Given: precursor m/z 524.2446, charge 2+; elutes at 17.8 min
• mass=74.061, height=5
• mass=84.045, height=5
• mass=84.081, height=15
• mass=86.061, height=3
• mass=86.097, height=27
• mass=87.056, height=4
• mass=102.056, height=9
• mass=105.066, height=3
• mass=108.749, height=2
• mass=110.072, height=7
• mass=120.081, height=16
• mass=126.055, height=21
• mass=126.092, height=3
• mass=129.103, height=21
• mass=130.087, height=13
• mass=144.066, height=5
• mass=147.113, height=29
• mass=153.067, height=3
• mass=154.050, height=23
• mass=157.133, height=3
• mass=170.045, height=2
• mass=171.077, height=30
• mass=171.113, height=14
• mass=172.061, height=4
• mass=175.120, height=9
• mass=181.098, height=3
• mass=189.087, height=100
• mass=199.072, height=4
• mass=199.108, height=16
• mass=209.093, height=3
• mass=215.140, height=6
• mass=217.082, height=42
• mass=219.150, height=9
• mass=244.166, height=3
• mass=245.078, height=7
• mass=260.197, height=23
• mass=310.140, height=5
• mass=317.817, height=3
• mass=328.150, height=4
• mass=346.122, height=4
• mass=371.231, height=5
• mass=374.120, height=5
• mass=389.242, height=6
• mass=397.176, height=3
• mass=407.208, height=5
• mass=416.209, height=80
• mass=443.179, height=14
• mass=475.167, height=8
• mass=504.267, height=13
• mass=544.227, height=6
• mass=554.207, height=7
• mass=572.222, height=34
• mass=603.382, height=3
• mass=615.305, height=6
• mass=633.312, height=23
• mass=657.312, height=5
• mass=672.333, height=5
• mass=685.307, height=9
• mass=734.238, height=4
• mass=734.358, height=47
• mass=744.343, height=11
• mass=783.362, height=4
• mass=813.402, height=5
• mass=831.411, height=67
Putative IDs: {"SEPTEDEIK": "99%"}
Modified residues: none
Formula: C43H70N10O20
Explained intensity: 77%
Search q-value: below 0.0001
Order not fixed by the main ion series: S1-E2
Labelled peaks: immonium T at 74.061, immonium E-H2O at 84.045, immonium K-NH3 at 84.081, immonium L/I at 86.097, immonium E at 102.056, y1-H2O+ at 129.103, y1-NH3+ at 130.087, y1+ at 147.113, internal PT-CO at 171.113, internal PT-H2O at 181.098, a2+ at 189.087, b2-H2O+ at 199.072, internal PT at 199.108, b2+ at 217.082, internal ED at 245.078, y2+ at 260.197, internal EPT-H2O at 310.140, internal EPT at 328.150, internal TED at 346.122, y3-H2O+ at 371.231, internal EDE at 374.120, y3+ at 389.242, b4-H2O+ at 397.176, y7-H2O++ at 407.208, y7++ at 416.209, internal PTED at 443.179, internal TEDE at 475.167, y4+ at 504.267, b5+ at 544.227, internal PTEDE at 572.222, y5-H2O+ at 615.305, y5+ at 633.312, internal PTEDEI at 685.307, y6+ at 734.358, y7-H2O+ at 813.402, y7+ at 831.411

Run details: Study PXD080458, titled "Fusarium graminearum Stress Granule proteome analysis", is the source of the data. The specimen is from Fusarium graminearum. Conditions of this sample: extract: stress granule-enriched fraction. For digestion, trypsin was used. The instrument in this experiment was Q Exactive.